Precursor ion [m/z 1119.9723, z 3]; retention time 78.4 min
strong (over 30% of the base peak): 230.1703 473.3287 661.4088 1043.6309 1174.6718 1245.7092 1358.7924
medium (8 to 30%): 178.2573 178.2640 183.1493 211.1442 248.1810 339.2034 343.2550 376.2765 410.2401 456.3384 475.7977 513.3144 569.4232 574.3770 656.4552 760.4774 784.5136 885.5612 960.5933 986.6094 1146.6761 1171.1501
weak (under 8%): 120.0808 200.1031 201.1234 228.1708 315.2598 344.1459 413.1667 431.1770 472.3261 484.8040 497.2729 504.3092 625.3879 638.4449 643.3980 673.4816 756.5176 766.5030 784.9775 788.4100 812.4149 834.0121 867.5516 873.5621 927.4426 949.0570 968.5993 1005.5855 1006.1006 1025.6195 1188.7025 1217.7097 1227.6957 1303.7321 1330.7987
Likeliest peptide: [+229.1629]-ILLSQTTGMAIPLQASSLDDISLVSTPK[+229.1629] [very strong]
PTMs: a TMT 6/10/11-plex tag on the N-terminus and a TMT 6/10/11-plex tag on K28
Calculated monoisotopic mass: 3356.8882 Da
Mass error: +2.0 ppm
Intensity explained: 82%
Cleavages seen: 20 of 27
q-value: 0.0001
Neutral mass: 3356.895 Da
Order not fixed by the main ion series: P12-L18, D20-I21
Ions assigned:
- y2, 473.3287
- b10, 1245.7092
- intact tag, 230.1703
- b11, 1358.7924
- y4, 661.4088
- b9, 1174.6718
- b8, 1043.6309
- internal-PLQ, 339.2034
- b3, 569.4232
- y1, 376.2765
- y5, 760.4774
- b2, 456.3384
- b5, 784.5136
- b6, 885.5612
- y3, 574.3770
- b1, 343.2550
- b4, 656.4552
- y7, 960.5933
- b7, 986.6094
- internal-IP-CO, 183.1493
- internal-IP, 211.1442
- internal-PLQA, 410.2401
- a9, 1146.6761
- b8-H2O, 1025.6195
- b5-H2O, 766.5030
- y6, 873.5621
- b10-H2O, 1227.6957
- internal-LS, 201.1234
- internal-SLDD, 431.1770
- a1, 315.2598
- b7-H2O, 968.5993
- a11, 1330.7987
- internal-QA, 200.1031
- b4-H2O, 638.4449
- a5, 756.5176
- internal-LDD, 344.1459
- internal-PLQAS, 497.2729
- y4-H2O, 643.3980
- a10, 1217.7097
- y10, 1303.7321
- b6-H2O, 867.5516
- y9, 1188.7025

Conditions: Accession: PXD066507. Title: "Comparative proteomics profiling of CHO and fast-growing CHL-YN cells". Sample organism: Cricetulus griseus. Digestion enzyme: trypsin. Instrument: Orbitrap Fusion Lumos (fragmentation by HCD).